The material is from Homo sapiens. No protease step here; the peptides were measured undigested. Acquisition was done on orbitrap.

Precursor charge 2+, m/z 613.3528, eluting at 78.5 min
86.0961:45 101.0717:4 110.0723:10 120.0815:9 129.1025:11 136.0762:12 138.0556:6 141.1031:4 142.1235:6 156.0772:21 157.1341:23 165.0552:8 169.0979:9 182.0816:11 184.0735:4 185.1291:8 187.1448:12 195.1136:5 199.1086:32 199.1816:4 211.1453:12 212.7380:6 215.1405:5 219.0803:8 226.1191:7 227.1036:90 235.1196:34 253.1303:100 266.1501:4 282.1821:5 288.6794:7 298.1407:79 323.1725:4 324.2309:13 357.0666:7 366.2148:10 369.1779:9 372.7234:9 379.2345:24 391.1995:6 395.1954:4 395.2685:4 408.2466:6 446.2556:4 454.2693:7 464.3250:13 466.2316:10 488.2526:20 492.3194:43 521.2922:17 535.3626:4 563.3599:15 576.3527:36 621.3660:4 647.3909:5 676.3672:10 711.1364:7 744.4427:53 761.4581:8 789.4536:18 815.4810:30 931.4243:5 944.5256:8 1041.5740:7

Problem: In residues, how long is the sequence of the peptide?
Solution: The peptide has 12 residues.

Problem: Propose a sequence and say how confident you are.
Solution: ALPEAPAPLLPH
Reliability: 0.99

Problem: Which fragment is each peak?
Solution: 156.0772 is y1 | 253.1303 is y2 | 366.2148 is y3 | 576.3527 is y5 | 647.3909 is y6 | 744.4427 is y7 | 372.7234 is y7++ | 815.4810 is y8 | 408.2466 is y8++ | 944.5256 is y9 | 1041.5740 is y10 | 521.2922 is y10++ | 185.1291 is b2 | 282.1821 is b3 | 235.1196 is y2-H2O | 157.1341 is a2 | 266.1501 is int(PAP) | 298.1407 is int(PEA) | 324.2309 is int(PLL) | 369.1779 is int(EAPA) | 379.2345 is int(PAPL) | 395.1954 is int(PEAP) | 395.2685 is int(APLL) | 466.2316 is int(PEAPA) | 492.3194 is int(PAPLL) | 86.0961 is L/I immonium | 110.0723 is H immonium

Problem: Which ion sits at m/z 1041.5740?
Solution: What appears at m/z 1041.5740 is y10, namely the last 10 residues (PEAPAPLLPH), charge 1+.

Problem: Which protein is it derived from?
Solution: Bcl-2-like protein 13 (BCL2L13, Q9BXK5), residues 337 to 348.

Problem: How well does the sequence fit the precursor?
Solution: Theory gives m/z 613.3506; the error is then +3.6 ppm.